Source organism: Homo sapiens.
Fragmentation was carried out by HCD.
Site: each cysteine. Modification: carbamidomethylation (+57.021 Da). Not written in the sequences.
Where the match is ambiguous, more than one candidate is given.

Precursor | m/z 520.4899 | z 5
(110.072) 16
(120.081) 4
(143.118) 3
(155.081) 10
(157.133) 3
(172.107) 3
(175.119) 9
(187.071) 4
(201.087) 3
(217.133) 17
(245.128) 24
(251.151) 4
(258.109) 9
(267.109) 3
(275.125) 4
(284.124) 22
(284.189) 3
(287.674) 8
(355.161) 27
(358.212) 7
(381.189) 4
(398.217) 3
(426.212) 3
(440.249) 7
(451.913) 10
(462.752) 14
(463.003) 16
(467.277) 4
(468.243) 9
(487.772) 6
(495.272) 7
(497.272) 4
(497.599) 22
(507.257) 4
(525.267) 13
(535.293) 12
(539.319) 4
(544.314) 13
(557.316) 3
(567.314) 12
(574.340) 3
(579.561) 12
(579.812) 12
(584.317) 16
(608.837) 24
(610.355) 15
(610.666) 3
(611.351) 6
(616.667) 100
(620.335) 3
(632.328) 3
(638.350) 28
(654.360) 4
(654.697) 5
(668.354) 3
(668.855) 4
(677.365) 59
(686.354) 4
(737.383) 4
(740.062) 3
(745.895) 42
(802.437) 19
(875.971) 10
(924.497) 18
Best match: LGIPGEALPFIHHELSALEAATRVG (high, 90%)
Modifications: none; Molecular formula: C118H188N32O34; Calculated mass: 2597.3966 Da; Precursor error: +6.4 ppm; Intensity explained: 80%; From protein: Oxidative stress-induced growth inhibitor 1 (OSGIN1, Q9UJX0); Location: 255-279; Taxon: Homo sapiens; Neutral mass: 2597.413 Da
Annotation: 110.072 is immonium H, 120.081 is immonium F, 143.118 is a2, 155.081 is PG internal, 187.071 is GE internal, 201.087 is EA internal, 217.133 is PF-CO internal, 245.128 is PF internal, 251.151 is IH internal, 258.109 is GEA internal, 267.109 is HE internal, 275.125 is HH internal, 284.124 is PGE internal, 287.674 is y6²⁺, 355.161 is PGEA internal, 358.212 is LPF internal, 451.913 is y13³⁺, 487.772 is y10²⁺, 495.272 is PFIH internal, 497.599 is y14³⁺, 535.293 is y15³⁺, 539.319 is a6, 544.314 is y11²⁺, 557.316 is y6-NH3, 567.314 is b6, 574.340 is y6, 584.317 is y16³⁺, 608.837 is y12²⁺, 616.667 is y17³⁺, 638.350 is b7, 654.360 is y18³⁺, 654.697 is y18³⁺ M+1, 668.354 is y13-H2O²⁺, 668.855 is y13-NH3²⁺, 677.365 is y13²⁺, 686.354 is y7-NH3, 737.383 is y14-NH3²⁺, 740.062 is y21³⁺, 745.895 is y14²⁺, 802.437 is y15²⁺, 875.971 is y16²⁺, 924.497 is y17²⁺